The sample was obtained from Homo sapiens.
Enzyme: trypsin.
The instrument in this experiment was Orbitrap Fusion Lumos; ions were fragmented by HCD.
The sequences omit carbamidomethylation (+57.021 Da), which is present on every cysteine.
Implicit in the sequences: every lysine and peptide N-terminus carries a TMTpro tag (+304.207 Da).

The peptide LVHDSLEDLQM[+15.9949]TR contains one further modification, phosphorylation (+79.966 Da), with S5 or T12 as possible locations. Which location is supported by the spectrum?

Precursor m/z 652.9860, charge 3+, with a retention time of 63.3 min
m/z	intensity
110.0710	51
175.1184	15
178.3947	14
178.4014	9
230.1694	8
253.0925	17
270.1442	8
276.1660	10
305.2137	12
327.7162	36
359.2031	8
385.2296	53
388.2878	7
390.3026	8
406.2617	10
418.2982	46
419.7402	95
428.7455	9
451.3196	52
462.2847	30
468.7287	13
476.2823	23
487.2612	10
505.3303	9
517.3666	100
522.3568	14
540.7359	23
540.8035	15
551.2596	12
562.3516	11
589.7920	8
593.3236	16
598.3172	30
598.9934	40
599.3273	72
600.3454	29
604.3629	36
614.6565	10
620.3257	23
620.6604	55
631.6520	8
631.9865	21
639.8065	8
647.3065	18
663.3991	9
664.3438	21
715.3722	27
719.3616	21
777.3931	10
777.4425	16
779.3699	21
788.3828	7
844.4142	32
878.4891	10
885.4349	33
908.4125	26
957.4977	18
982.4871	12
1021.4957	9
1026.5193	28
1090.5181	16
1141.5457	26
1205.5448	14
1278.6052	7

Agreement with y5 at 664.3438, y6 at 779.3699 and y7 at 908.4125 is found for S5 but not for T12. Position of the modification: S5. Written out: LVHDS[+79.9663]LEDLQM[+15.9949]TR.

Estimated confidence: very strong, 99%
Fragment annotation: immonium H = 110.0710, y1 = 175.1184, HD internal = 253.0925, y2 = 276.1660, tag ion = 305.2137, b3 2+ = 327.7162, y3-CH4SO = 359.2031, b4 2+ = 385.2296, a1 = 390.3026, b1 = 418.2982, b5-H3PO4 2+ = 419.7402, b5 2+ = 468.7287, b6-H3PO4 2+ = 476.2823, y4-CH4SO = 487.2612, b2 = 517.3666, b7-H3PO4 2+ = 540.8035, y4 = 551.2596, b7 2+ = 589.7920, b8-H3PO4 2+ = 598.3172, y5-CH4SO = 600.3454, p-H3PO4 3+ = 620.3257, p-CH4SO 3+ = 631.6520, b8 2+ = 647.3065, y5 = 664.3438, y6-CH4SO = 715.3722, y6 = 779.3699, y7-CH4SO = 844.4142, y7 = 908.4125, y8-CH4SO = 957.4977, y8 = 1021.4957, y9-H3PO4 = 1090.5181, y10-H3PO4 = 1205.5448